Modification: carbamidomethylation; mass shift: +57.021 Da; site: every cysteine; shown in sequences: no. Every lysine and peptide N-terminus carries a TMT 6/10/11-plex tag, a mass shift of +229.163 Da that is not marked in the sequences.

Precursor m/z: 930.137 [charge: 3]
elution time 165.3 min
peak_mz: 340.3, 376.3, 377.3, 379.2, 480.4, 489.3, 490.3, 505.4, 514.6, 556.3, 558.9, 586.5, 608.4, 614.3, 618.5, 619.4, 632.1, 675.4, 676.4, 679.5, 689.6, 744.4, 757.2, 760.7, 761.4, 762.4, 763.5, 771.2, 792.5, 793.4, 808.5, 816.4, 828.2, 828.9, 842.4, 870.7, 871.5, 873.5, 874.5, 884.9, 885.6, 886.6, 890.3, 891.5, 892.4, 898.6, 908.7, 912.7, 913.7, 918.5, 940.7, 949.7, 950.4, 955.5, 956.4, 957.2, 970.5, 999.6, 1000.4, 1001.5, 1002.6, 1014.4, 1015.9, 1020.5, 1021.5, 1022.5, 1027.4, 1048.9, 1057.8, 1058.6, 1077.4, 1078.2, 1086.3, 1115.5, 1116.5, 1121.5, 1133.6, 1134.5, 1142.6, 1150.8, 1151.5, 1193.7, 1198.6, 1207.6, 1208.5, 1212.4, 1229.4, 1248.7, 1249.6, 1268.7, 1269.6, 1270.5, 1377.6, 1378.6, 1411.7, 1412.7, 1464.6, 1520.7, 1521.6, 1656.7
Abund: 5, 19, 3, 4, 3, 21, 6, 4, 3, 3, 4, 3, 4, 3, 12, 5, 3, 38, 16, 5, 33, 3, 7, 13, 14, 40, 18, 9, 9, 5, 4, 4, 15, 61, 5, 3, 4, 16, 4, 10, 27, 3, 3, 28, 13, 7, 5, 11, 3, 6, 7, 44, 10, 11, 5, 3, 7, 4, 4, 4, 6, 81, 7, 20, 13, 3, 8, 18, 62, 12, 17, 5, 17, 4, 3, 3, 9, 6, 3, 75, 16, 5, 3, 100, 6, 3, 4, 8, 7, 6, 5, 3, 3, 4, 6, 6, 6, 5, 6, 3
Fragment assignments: 376.3 is y1; 489.3 is y2; 618.5 is y3; 675.4 is y4; 762.4 is y5; 891.5 is y6; 1020.5 is y7; 1133.6 is y8; 1248.7 is y9; 1411.7 is y10; 480.4 is b2; 608.4 is b3; 679.5 is b4; 340.3 is b4^2; 792.5 is b5; 955.5 is b6; 1377.6 is b9; 689.6 is b9^2; 771.2 is b10^2; 884.9 is b12^2; 949.7 is b13^2; 1014.4 is b14^2; 1057.8 is b15^2; 1086.3 is b16^2; 1150.8 is b17^2; 1207.6 is b18^2; 873.5 is y6-H2O; 1002.6 is y7-H2O; 828.2 is b11^2 or y12-H2O^2; 1048.9 is b15-NH3^2 or b15-H2O^2; 1077.4 is b16-H2O^2 or b16-NH3^2; 377.3 is y1+i; 490.3 is y2+i; 619.4 is y3+i; 676.4 is y4+i; 763.5 is y5+i; 793.4 is b5+i; 892.4 is y6+i; 956.4 is b6+i; 1021.5 is y7+i; 1134.5 is y8+i; 1249.6 is y9+i; 1412.7 is y10+i
Likeliest peptide: IHQALYCFDYDLEESGEIK 99%
Molecular formula: C120[13C]8H192N26[15N]2O39S; Explained intensity: 69%; Cleavages seen: 15 of 18; Source protein: Condensin-2 complex subunit G2 (NCAPG2, Q86XI2); Precursor neutral mass: 2787.389 Da; Residues the ladder does not order: I1-H2, C7-D9

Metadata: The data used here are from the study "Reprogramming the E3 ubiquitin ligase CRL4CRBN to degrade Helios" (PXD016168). In terms of species, the sample is from Homo sapiens. Conditions of this sample: run type: fraction series; strain: Jurkat; material: cells; health: T-cell acute lymphoblastic leukemia cell line; time: 4 hours; tmt channels: vehicle (DMSO) x3, ALV1 1 µM, ALV2 1 µM; fraction: 6. The protease here was trypsin. The instrument in this experiment was Orbitrap Fusion Lumos; ions were fragmented by CID. Fragment m/z values are accurate only to about 0.5.